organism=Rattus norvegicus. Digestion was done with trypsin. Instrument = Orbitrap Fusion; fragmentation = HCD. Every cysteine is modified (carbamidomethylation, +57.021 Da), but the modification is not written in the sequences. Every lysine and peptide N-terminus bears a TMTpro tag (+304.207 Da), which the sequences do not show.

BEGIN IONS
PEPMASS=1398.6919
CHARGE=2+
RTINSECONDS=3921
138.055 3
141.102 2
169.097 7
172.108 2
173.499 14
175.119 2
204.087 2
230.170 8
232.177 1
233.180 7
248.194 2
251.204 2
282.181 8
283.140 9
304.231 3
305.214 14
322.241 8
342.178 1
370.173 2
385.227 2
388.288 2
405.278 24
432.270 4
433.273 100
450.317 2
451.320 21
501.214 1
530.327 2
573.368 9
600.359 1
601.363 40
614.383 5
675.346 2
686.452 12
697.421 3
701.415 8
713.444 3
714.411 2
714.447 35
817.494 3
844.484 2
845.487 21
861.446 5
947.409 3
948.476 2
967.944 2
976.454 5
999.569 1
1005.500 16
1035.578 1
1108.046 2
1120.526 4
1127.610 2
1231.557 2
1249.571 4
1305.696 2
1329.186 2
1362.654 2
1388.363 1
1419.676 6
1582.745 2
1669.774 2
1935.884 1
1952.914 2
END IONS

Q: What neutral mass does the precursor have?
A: Taking the proton mass 1.00728 off the m/z and then multiplying by 2 gives 2795.369 Da.

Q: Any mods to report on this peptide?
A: No modification to report.

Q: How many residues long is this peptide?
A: A total of 20 residues.

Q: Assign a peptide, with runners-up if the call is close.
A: QPAIMPGQSYGLEDGSCSYK, 99%

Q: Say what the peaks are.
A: int PA-CO 141.102 | int PA 169.097 | int PAI 282.181 | int PGQ 283.140 | whole tag 305.214 | int PGQS 370.173 | a1 405.278 | b1 433.273 | y1 451.320 | b2 530.327 | a3 573.368 | b3 601.363 | y2 614.383 | a4 686.452 | b4-NH3 697.421 | y3 701.415 | b4 714.447 | a5 817.494 | b5 845.487 | y4 861.446 | y5 948.476 | y15-NH3^2 967.944 | y15^2 976.454 | b7 999.569 | y6 1005.500 | y7 1120.526 | b8 1127.610 | y8-H2O 1231.557 | y8 1249.571 | y9 1362.654 | y10 1419.676 | y11 1582.745 | y12 1669.774